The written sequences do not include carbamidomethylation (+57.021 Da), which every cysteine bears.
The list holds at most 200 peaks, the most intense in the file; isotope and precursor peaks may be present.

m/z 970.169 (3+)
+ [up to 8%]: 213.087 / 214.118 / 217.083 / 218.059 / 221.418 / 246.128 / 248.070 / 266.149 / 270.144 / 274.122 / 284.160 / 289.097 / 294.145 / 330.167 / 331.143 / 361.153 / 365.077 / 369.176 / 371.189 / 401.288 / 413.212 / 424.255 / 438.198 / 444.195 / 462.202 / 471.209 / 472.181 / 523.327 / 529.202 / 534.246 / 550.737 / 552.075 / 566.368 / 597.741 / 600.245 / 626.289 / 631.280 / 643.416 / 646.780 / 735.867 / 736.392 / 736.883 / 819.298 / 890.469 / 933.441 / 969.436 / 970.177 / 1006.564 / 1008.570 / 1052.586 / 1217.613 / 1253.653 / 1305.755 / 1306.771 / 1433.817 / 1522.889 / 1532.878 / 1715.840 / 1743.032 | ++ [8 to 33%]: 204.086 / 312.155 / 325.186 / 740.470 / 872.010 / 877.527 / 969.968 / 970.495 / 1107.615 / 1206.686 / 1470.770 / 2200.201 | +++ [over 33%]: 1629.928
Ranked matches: {"ESLCGASTSCLLPVQVVTEHPLELIR": 0.99}
Modified residues: only the fixed ones; Share of listed intensity explained: 66%; Neutral mass: 2907.485 Da; Order not fixed by the main ion series: E1-S2, C4-S9, C10-L11, L22-E23, L24-R26
Fragment matches: 217.083 = b2; 218.059 = int. CG; 246.128 = int. LC-CO; 248.070 = int. SC; 274.122 = int. LC; 289.097 = int. CGA; 312.155 = b3-H2O; 325.186 = int. PVQ; 330.167 = b3; 331.143 = int. LCG; 361.153 = int. SLC; 401.288 = y3; 424.255 = int. PVQV; 462.202 = int. TSCL; 472.181 = b4-H2O; 523.327 = int. PVQVV; 529.202 = b5-H2O; 600.245 = b6-H2O; 643.416 = y5; 740.470 = y6; 872.010 = y15(2+); 877.527 = y7; 1006.564 = y8; 1008.570 = y17(2+); 1107.615 = y9; 1206.686 = y10; 1305.755 = y11; 1433.817 = y12; 1532.878 = y13; 1629.928 = y14; 1743.032 = y15

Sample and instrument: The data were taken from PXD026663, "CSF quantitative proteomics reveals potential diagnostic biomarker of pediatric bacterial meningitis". In terms of species, the sample is from Homo sapiens. Conditions of this sample: material: cerebrospinal fluid. Enzyme used for proteolysis: trypsin. Data acquired on Q Exactive. Fragments with a clear isotope pattern were recalculated as singly charged ions.